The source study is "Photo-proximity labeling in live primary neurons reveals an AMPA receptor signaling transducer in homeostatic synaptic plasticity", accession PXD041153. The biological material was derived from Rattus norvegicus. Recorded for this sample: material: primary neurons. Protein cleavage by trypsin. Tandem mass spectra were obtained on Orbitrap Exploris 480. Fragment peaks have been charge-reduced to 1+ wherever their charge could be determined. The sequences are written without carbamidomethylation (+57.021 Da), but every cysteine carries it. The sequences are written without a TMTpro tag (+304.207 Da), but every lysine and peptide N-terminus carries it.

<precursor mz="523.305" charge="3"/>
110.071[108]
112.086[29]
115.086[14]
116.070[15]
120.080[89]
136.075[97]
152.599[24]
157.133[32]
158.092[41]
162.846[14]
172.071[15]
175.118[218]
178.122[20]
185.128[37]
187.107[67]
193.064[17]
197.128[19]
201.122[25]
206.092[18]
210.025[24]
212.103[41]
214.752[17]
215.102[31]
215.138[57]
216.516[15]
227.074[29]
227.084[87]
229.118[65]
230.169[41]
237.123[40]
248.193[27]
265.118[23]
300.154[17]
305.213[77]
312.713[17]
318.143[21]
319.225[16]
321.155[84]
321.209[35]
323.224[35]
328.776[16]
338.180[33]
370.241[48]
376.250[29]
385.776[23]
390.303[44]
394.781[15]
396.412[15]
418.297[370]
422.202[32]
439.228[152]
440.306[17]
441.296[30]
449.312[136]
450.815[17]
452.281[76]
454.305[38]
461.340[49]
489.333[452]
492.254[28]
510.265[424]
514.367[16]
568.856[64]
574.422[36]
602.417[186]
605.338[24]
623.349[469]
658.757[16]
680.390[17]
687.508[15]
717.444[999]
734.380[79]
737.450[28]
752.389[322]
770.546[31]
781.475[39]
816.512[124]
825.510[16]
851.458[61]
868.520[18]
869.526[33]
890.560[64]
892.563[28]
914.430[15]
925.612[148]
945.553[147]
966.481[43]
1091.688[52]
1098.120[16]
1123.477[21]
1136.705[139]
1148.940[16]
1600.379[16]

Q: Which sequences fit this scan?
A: LALDVEIATYR - 99%

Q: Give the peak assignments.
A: 717.444 = b4, 623.349 = y5, 489.333 = b2, 510.265 = y4, 418.297 = b1, 752.389 = y6, 175.118 = y1, 602.417 = b3, 439.228 = y3, 945.553 = b6, 816.512 = b5, 136.075 = imm(Y), 321.155 = y2-NH3, 734.380 = y6-H2O, 305.213 = whole tag, 187.107 = int. DV-CO, 229.118 = int. LD, 851.458 = y7, 461.340 = a2, 390.303 = a1, 966.481 = y8, 158.092 = y1-NH3, 237.123 = int. TY-CO, 185.128 = int. AL, 574.422 = a3, 338.180 = y2, 157.133 = int. AL-CO, 422.202 = y3-NH3, 215.102 = int. DV, 112.086 = imm(R-NH3), 492.254 = y4-H2O, 201.122 = int. LD-CO, 605.338 = y5-H2O, 265.118 = int. TY, 300.154 = int. ALD

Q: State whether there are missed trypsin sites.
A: No, none.

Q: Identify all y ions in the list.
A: y1, y2, y3, y4, y5, y6, y7 and y8.

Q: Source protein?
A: Keratin, type II cytoskeletal 75 (Krt75, Q6IG05), residues 433 to 443 (other genes whose proteins hold it: 14).

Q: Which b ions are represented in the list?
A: b1, b2, b3, b4, b5 and b6.